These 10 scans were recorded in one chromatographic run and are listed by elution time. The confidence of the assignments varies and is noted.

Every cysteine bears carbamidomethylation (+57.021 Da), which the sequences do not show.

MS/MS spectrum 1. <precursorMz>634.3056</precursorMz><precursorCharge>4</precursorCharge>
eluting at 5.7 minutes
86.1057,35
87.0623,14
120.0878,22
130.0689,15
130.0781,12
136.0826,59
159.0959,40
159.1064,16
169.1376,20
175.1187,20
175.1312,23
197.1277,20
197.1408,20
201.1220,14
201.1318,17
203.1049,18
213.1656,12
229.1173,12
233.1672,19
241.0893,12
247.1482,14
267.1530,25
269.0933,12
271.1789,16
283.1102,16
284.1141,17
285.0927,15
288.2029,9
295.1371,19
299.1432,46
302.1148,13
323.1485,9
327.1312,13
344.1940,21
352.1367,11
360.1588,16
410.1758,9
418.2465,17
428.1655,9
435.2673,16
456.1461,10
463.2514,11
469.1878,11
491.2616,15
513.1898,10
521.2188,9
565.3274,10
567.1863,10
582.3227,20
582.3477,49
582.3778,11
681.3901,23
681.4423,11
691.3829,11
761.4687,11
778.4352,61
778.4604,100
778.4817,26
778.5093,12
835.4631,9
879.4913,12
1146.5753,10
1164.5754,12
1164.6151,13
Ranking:
* YYTEEGNWDLVGNNTPVFFIR	high, 90%
Peak assignments: y1+ (175.12), y2-NH3+ (271.18), y2+ (288.20), a2+ (299.14), b2+ (327.13), int. PVF (344.19), b3-H2O+ (410.18), y3-NH3+ (418.25), y3+ (435.27), int. PVFF (491.26), y4+ (582.35), y6+ (778.46), y7+ (879.49), y10+ (1164.62)

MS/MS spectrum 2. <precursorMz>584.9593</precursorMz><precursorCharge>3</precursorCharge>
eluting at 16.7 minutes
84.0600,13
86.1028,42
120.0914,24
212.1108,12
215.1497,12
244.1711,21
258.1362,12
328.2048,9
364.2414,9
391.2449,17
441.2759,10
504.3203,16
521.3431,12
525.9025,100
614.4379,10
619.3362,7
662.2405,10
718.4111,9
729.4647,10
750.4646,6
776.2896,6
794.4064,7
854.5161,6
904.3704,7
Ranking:
* QFDCELELVDLFPK	low, 60%
* anything else	low, 40%
Peak assignments: y4+ (504.32), y5+ (619.34), y6+ (718.41), b6-NH3+ (776.29)

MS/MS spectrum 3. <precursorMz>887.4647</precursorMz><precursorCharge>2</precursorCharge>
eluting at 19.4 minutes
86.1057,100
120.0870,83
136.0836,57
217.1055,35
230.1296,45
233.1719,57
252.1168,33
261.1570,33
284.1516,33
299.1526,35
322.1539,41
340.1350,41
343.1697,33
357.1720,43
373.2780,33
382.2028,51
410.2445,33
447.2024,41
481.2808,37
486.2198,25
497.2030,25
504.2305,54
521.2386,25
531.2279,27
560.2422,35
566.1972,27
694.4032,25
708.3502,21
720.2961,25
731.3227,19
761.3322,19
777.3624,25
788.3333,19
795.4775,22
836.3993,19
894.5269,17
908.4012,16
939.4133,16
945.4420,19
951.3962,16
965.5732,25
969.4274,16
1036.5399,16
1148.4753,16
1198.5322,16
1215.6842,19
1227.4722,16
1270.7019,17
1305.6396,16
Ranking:
* FLENFSAASITGYLLK	high, 90%
Peak assignments: b2+ (261.16), y3+ (373.28), y6+ (694.40), y8+ (894.53), y9+ (965.57), y12+ (1270.70)

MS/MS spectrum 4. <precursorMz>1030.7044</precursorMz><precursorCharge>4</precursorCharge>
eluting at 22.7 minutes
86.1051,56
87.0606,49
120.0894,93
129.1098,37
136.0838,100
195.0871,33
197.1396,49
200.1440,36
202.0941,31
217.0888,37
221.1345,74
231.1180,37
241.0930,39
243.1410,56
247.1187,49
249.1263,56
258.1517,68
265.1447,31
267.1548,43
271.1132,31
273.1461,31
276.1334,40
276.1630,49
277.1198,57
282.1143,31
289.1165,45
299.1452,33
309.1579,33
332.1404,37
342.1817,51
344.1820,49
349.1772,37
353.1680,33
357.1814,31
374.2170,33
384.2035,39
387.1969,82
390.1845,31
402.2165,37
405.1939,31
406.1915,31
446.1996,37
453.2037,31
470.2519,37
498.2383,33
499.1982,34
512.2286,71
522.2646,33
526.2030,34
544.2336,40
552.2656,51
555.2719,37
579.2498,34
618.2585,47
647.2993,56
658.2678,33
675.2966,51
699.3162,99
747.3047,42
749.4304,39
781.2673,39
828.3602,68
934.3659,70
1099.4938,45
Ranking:
* SSNLCTEIFQNTAPNHYYMQIEYTDGTIEFFEEK	low, 60%
* anything else	low, 40%
Peak assignments: b3+ (289.12), y3+ (405.19), y4+ (552.27)

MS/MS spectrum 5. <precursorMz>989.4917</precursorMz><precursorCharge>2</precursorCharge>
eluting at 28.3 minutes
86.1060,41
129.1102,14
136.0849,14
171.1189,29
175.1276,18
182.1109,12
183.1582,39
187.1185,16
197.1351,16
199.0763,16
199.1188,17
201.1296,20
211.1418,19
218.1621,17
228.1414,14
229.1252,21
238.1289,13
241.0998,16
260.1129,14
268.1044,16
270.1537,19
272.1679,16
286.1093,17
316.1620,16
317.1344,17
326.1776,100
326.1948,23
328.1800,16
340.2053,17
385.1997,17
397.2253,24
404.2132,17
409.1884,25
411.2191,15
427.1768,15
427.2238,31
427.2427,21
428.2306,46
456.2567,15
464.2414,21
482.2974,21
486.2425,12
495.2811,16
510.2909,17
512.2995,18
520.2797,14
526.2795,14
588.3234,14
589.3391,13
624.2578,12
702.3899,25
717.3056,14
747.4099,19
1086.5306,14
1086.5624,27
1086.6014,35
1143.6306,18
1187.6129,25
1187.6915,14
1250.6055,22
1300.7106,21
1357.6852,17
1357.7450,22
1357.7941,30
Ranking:
* SVDTSMGLTPLEGLIMGTR	high, 90%
Peak assignments: y3-NH3+ (316.16), y9++ (495.28), y7+ (747.41), y10+ (1086.60), y12+ (1300.71), y13+ (1357.75)

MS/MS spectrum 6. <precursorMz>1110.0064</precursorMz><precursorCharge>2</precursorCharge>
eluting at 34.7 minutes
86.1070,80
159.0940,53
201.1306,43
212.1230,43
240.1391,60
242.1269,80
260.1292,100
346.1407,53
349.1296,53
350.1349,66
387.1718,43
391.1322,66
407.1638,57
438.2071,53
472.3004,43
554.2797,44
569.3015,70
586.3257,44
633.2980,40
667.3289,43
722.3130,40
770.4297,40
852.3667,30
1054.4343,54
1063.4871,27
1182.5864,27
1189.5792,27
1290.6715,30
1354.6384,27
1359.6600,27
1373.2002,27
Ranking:
* TGTVMDIFGDSFNAINEM[+15.9949]IK	low, 60%
* anything else	low, 40%
Peak assignments: b3+ (260.13), y5-NH3+ (633.30), y10+ (1182.59), y12+ (1354.64)

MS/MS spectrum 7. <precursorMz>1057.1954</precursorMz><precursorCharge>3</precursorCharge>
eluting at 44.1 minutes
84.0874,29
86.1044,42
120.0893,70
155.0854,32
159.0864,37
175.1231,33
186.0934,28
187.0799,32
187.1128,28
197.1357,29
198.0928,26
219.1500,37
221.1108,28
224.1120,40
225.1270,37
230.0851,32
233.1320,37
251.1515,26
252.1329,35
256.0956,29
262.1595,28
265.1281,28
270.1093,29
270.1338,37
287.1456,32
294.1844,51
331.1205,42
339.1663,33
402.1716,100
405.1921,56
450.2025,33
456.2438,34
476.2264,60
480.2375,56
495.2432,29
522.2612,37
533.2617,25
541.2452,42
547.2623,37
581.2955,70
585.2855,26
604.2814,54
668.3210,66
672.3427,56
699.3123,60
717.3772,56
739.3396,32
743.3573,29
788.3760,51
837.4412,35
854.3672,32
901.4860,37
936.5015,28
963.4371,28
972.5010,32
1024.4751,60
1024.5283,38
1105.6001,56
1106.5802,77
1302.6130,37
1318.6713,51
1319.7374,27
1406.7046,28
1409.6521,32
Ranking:
* AIGPYSQAIATNDLVFVSGQLGIDASTGEFK	high, 90%
Peak assignments: y2+ (294.18), y4+ (480.24), y5+ (581.30), y6+ (668.32), b8+ (788.38), y8+ (854.37), b9+ (901.49), b10+ (972.50), y10+ (1024.48), b13+ (1302.61), y14+ (1409.65)

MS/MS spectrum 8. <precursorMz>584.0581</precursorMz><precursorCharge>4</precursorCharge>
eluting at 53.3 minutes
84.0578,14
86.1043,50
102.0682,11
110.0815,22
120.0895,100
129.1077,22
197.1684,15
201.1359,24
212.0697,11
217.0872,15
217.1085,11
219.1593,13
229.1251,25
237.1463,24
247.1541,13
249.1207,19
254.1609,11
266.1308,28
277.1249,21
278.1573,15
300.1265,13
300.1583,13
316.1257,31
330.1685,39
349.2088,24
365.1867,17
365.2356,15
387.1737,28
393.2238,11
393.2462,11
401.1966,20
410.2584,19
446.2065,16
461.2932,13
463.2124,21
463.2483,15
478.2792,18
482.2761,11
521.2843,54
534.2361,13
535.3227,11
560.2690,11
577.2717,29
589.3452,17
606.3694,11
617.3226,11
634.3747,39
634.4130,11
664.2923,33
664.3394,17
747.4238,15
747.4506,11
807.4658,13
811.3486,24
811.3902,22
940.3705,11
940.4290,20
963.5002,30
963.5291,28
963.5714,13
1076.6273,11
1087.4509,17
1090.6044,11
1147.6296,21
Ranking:
* GVVHQLITDLAVFEFSNNAMK	very high, 99%
Peak assignments: y2+ (278.16), int. DLA (300.16), int. SNN (316.13), int. ITD (330.17), b4+ (393.22), y4-NH3+ (446.21), int. VHQL (478.28), b9++ (482.28), b5+ (521.28), y5+ (577.27), b6+ (634.37), b7+ (747.45), y7+ (811.39), y8+ (940.43), b9+ (963.53), b10+ (1076.63), b11+ (1147.63)

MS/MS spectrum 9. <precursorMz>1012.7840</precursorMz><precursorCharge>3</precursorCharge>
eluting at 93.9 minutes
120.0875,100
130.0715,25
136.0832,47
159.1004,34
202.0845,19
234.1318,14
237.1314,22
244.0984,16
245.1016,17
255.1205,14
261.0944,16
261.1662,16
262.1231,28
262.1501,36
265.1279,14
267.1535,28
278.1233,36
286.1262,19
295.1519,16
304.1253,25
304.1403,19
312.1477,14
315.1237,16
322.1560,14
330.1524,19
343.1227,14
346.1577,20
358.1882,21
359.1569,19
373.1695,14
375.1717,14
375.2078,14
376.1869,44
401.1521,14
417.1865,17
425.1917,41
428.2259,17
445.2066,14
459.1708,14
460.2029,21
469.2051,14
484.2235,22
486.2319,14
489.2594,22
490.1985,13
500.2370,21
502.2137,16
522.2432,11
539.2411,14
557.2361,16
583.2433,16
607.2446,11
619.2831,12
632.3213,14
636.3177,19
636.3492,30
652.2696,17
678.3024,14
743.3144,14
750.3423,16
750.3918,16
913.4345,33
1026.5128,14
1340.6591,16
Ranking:
* SSFFNSASDVWTYGFGADALYNFINDK	high, 90%
Peak assignments: b3-H2O+ (304.13), y3-NH3+ (359.16), y3+ (376.19), b4+ (469.21), y4+ (489.26), b5+ (583.24), b6-H2O+ (652.27), y6+ (750.39), y7+ (913.43), y8+ (1026.51), y12+ (1340.66)

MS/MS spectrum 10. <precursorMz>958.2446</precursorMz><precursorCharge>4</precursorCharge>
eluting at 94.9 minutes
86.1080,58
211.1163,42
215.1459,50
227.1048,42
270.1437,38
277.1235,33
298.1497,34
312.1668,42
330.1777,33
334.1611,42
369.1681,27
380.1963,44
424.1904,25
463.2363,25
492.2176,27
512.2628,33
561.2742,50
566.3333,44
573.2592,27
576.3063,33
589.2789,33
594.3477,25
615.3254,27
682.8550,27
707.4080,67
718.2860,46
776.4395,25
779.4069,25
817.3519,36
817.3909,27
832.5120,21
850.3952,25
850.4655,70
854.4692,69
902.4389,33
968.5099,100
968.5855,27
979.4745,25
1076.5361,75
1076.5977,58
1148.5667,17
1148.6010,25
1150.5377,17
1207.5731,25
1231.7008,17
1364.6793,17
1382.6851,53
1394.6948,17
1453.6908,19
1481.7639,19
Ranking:
* TLLEHLFNPTTDVSSIGLIITDLEMPEASGFEVIK	low, 60%
* anything else	low, 40%
Peak assignments: int. HLFN (512.26), b5-H2O+ (576.31), b12-H2O++ (682.86), b6+ (707.41), y8+ (850.47), b7+ (854.47), b8+ (968.51), b10-H2O+ (1148.60), b12-H2O+ (1364.68), b12+ (1382.69), b13+ (1481.76)

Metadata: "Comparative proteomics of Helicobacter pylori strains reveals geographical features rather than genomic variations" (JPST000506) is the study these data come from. Sample details: organism: Helicobacter pylori. Peptides were produced with trypsin as the protease.